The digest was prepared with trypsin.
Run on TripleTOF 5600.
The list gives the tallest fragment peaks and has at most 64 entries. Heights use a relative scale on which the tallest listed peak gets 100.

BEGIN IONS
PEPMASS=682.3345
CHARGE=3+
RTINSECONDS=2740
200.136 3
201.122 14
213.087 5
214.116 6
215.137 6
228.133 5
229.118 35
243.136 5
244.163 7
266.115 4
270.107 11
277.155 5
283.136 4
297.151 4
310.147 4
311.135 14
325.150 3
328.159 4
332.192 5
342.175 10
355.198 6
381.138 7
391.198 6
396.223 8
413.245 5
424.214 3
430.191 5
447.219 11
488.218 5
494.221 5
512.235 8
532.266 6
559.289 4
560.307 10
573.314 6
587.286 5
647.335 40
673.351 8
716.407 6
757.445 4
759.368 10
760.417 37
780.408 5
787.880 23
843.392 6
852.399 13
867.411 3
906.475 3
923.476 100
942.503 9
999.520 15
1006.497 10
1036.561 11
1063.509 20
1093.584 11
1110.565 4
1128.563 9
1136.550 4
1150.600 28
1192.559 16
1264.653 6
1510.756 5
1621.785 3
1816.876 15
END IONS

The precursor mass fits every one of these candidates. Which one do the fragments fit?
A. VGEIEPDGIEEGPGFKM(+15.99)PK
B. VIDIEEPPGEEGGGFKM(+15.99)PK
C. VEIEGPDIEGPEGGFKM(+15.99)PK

(C)
How many b and y ions match? 4 for A, 3 for B and 13 for C.

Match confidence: 99%
Interpreted peaks:
mz,ion
201.12,a2
229.12,b2
244.16,y2
270.11,internal GPD
391.20,y3
512.24,internal PDIEG
532.27,y10(2+)
716.41,y7-CH4SO
759.37,y14(2+)
780.41,y7
787.88,y15(2+)
843.39,y16-H2O(2+)
852.40,y16(2+)
942.50,y9-CH4SO
999.52,y10-CH4SO
1006.50,y9
1063.51,y10
1128.56,y11-CH4SO
1136.55,b11
1192.56,y11
1510.76,y15-CH4SO
1816.88,y17